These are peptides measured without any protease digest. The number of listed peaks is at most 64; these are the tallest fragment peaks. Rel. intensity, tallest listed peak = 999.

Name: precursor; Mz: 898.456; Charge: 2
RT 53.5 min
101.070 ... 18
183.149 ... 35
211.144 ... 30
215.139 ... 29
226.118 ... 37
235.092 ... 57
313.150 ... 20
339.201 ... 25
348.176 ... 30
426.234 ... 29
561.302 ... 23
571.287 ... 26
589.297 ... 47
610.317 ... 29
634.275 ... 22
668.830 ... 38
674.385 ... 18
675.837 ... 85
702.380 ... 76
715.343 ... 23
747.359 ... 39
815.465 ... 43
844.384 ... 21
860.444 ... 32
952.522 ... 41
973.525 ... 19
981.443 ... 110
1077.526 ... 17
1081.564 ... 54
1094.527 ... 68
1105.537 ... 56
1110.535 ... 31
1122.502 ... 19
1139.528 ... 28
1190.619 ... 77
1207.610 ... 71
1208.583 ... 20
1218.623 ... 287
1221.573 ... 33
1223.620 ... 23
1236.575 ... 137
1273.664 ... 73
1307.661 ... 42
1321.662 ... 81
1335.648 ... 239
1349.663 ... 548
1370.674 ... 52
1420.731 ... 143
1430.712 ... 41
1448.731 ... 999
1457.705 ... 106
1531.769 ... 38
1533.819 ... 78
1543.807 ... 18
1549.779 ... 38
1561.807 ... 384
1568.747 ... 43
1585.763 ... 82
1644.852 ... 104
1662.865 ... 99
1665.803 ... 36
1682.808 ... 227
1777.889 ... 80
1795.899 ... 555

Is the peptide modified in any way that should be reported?
No reportable modification.

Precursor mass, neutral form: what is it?
The value is 1794.897 Da, the product of (m/z − 1.00728) and 2.

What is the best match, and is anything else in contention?
LPQSYLIHEHMVITD, very high, 99%

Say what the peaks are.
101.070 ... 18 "imm Q"
183.149 ... 35 "a2"
211.144 ... 30 "b2"
215.139 ... 29 "IT internal"
226.118 ... 37 "PQ internal"
235.092 ... 57 "y2"
313.150 ... 20 "PQS internal"
339.201 ... 25 "b3"
348.176 ... 30 "y3"
426.234 ... 29 "b4"
561.302 ... 23 "a5"
571.287 ... 26 "b5-H2O"
589.297 ... 47 "b5"
610.317 ... 29 "unassigned"
634.275 ... 22 "unassigned"
668.830 ... 38 "unassigned"
674.385 ... 18 "a6"
675.837 ... 85 "unassigned"
702.380 ... 76 "b6"
715.343 ... 23 "y6"
747.359 ... 39 "unassigned"
815.465 ... 43 "b7"
844.384 ... 21 "y7"
860.444 ... 32 "unassigned"
952.522 ... 41 "b8"
973.525 ... 19 "unassigned"
981.443 ... 110 "y8"
1077.526 ... 17 "unassigned"
1081.564 ... 54 "b9"
1094.527 ... 68 "y9"
1105.537 ... 56 "unassigned"
1110.535 ... 31 "unassigned"
1122.502 ... 19 "unassigned"
1139.528 ... 28 "unassigned"
1190.619 ... 77 "unassigned"
1207.610 ... 71 "y10"
1208.583 ... 20 "unassigned"
1218.623 ... 287 "b10"
1221.573 ... 33 "unassigned"
1223.620 ... 23 "unassigned"
1236.575 ... 137 "unassigned"
1273.664 ... 73 "unassigned"
1307.661 ... 42 "unassigned"
1321.662 ... 81 "a11"
1335.648 ... 239 "unassigned"
1349.663 ... 548 "b11"
1370.674 ... 52 "y11"
1420.731 ... 143 "a12"
1430.712 ... 41 "b12-H2O"
1448.731 ... 999 "b12"
1457.705 ... 106 "y12"
1531.769 ... 38 "unassigned"
1533.819 ... 78 "a13"
1543.807 ... 18 "b13-H2O"
1549.779 ... 38 "unassigned"
1561.807 ... 384 "b13"
1568.747 ... 43 "y13-NH3"
1585.763 ... 82 "y13"
1644.852 ... 104 "b14-H2O"
1662.865 ... 99 "b14"
1665.803 ... 36 "y14-NH3"
1682.808 ... 227 "y14"
1777.889 ... 80 "unassigned"
1795.899 ... 555 "p"

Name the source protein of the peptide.
Integral membrane protein 2B (ITM2B, Q3T0P7), residues 193 to 207.